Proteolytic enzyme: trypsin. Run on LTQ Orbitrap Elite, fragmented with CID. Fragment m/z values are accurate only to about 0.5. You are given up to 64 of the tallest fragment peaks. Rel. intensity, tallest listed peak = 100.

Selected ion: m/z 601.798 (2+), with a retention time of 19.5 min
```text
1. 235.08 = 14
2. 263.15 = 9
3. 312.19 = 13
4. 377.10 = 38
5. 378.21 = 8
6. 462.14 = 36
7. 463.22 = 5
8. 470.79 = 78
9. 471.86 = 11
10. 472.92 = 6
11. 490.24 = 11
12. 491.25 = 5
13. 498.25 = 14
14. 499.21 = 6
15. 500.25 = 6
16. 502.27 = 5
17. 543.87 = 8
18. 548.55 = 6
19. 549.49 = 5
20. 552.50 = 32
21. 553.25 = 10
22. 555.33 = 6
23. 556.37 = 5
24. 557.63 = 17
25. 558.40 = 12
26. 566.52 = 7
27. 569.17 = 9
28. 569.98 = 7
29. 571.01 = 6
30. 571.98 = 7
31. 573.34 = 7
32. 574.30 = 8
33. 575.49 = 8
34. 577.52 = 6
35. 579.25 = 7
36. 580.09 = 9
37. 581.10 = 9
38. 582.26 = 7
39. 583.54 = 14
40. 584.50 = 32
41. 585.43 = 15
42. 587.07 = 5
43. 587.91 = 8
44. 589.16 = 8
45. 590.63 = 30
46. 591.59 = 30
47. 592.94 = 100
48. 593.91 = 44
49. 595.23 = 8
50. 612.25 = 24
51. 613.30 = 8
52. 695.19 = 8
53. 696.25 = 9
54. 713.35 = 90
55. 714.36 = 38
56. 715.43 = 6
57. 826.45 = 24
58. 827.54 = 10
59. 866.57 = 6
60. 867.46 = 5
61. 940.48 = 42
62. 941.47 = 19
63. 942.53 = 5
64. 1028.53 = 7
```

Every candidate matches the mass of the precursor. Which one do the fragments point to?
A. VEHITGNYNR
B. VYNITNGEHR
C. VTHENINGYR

B, sequence VYNITNGEHR. Count the b and y ions that match: 5 for A, 13 for B and 3 for C.

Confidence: very high
Peak assignments:
mz,ion
312.19,y2
498.25,y4
612.25,y5
713.35,y6
826.45,y7
940.48,y8
470.79,y8^2
552.50,y9^2
263.15,b2
377.10,b3
490.24,b4
1028.53,b9
595.23,y5-NH3
696.25,y6-NH3
573.34,b5-H2O
574.30,b5-NH3
235.08,a2
592.94,parent-H2O^2
378.21,b3 M+1
499.21,y4 M+1
613.30,y5 M+1
714.36,y6 M+1
827.54,y7 M+1
941.47,y8 M+1